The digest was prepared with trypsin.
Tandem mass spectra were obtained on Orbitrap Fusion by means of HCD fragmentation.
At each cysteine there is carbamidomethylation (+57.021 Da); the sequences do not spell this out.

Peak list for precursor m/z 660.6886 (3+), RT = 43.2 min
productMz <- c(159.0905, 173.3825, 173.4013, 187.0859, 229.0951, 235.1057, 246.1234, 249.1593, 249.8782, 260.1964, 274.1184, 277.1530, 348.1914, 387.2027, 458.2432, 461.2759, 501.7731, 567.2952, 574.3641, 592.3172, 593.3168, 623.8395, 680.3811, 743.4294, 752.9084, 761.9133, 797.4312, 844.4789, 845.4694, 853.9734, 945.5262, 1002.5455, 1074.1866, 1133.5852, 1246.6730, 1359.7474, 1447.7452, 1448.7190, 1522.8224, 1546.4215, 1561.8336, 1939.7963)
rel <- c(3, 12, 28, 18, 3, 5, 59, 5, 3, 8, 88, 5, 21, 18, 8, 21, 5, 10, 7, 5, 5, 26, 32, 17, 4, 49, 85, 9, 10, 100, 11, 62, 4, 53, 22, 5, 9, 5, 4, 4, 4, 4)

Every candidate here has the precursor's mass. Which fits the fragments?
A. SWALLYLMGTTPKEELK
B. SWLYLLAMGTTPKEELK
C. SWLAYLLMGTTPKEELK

C, namely SWLAYLLMGTTPKEELK. Matches (b and y ions) = 15 for A, 12 for B and 19 for C.

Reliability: high
Marked peaks: [(159.0905, "immonium W"), (235.1057, "int AY"), (246.1234, "a2"), (249.1593, "int YL-CO"), (260.1964, "y2"), (274.1184, "b2"), (277.1530, "int YL"), (348.1914, "int LAY"), (387.2027, "b3"), (458.2432, "b4"), (461.2759, "int LAYL"), (501.7731, "y9^2"), (567.2952, "y10^2"), (623.8395, "y11^2"), (680.3811, "y12^2"), (743.4294, "y6"), (752.9084, "y13-H2O^2"), (761.9133, "y13^2"), (797.4312, "y14^2"), (844.4789, "y7"), (853.9734, "y15^2"), (945.5262, "y8"), (1002.5455, "y9"), (1133.5852, "y10"), (1246.6730, "y11"), (1359.7474, "y12"), (1522.8224, "y13")]